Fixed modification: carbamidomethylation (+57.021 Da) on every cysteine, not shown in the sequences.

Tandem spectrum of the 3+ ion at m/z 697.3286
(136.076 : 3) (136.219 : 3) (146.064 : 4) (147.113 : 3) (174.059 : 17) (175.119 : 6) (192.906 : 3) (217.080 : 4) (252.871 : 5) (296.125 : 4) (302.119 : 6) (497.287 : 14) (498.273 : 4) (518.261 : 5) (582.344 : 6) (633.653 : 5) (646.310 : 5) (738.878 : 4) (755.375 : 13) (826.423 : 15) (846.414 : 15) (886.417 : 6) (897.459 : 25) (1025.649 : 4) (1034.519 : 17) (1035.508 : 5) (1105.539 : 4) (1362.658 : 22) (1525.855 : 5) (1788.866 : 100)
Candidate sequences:
1) [Acetyl]-MQPSELADAAHAASGNPPQR [99%]
Mods: acetylation on the N-terminus
Elemental formula: C86H136N28O31S
Precursor error: -0.3 ppm
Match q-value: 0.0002
Precursor neutral mass: 2088.964 Da
Ion assignments:
- y1, 175.119
- y4, 497.287
- y7, 755.375
- y8, 826.423
- y9, 897.459
- y10, 1034.519
- y11, 1105.539
- y13 2+, 646.310
- y14, 1362.658
- y17 2+, 846.414
- y18, 1788.866
- b1, 174.059
- b2, 302.119
- y18-NH3 2+, 886.417
- a1, 146.064

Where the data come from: Species listed for the study: Spodoptera frugiperda and Trichoplusia ni. Sample details: strain: High Five; material: cells; extract: tryptic peptides, high pH reversed-phase prefractionated; method: MaxQuant Andromeda peak list, HCD FTMS. The enzyme used for digestion was trypsin. These are deconvoluted peaks, so an ion of higher charge, the precursor included, can appear at its 1+ m/z.